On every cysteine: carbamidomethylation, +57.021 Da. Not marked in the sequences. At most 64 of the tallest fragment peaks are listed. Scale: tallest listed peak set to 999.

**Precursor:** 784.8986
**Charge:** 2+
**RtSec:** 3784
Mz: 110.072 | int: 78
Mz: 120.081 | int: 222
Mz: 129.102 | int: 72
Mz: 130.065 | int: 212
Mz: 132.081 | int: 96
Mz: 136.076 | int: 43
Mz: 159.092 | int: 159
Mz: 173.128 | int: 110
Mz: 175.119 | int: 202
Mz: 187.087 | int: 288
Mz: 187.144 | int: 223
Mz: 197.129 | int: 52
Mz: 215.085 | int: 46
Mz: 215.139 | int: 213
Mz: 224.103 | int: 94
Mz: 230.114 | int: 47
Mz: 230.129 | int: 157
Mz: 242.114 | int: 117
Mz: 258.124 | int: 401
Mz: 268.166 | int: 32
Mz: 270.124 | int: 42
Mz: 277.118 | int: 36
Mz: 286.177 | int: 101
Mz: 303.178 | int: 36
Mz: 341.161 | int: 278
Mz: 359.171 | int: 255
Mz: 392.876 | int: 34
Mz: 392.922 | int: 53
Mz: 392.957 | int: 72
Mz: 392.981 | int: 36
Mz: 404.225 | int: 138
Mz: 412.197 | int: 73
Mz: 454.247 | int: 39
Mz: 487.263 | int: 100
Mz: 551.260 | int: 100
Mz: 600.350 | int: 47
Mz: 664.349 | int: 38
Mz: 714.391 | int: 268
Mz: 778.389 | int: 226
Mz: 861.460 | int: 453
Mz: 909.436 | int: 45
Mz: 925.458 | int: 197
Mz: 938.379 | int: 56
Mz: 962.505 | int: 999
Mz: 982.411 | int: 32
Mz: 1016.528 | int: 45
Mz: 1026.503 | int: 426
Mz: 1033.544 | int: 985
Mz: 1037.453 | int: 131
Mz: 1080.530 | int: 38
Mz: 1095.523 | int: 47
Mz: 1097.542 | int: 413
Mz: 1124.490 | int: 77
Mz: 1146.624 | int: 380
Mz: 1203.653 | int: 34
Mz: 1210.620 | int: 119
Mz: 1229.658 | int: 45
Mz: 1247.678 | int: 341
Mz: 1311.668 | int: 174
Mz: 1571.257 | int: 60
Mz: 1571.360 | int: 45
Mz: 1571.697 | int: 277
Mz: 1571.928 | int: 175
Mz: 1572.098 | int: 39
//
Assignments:
175.119 y1 +R
303.178 y2 +Q
404.225 y3 +T
551.260 y4 +M[Oxidation]
664.349 y5 +L
778.389 y6 +N
925.458 y7 +F
1026.503 y8 +T
1097.542 y9 +A
1210.620 y10 +L
1311.668 y11 +T
258.124 b2 +AW
359.171 b3 +T
487.263 y4-CH4SO
600.350 y5-CH4SO
714.391 y6-CH4SO
861.460 y7-CH4SO
962.505 y8-CH4SO
1033.544 y9-CH4SO
1146.624 y10-CH4SO
1247.678 y11-CH4SO
341.161 b3-H2O
454.247 b4-H2O
230.129 a2
268.166 int(TLA-H2O)
286.177 int(TLA)
120.081 imm F
159.092 imm W
Proposed peptide: AWTLATFNLM[Oxidation]TQR (very strong, 99%)
Elemental formula: C70H109N19O20S; Calculated monoisotopic mass: 1567.7817 Da; Mass error: +0.6 ppm; Intensity explained: 70%; Bond coverage: 11 of 12; Observed mass: 1567.783 Da; Order taken from the database: A1-W2

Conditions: Biological source: Schistosoma mansoni. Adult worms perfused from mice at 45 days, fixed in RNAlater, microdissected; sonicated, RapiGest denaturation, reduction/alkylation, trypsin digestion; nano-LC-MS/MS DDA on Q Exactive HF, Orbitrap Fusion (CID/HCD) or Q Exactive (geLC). Experimental condition: material: esophageal fragment; time: adult, 45 days after mouse infection. Digest: trypsin.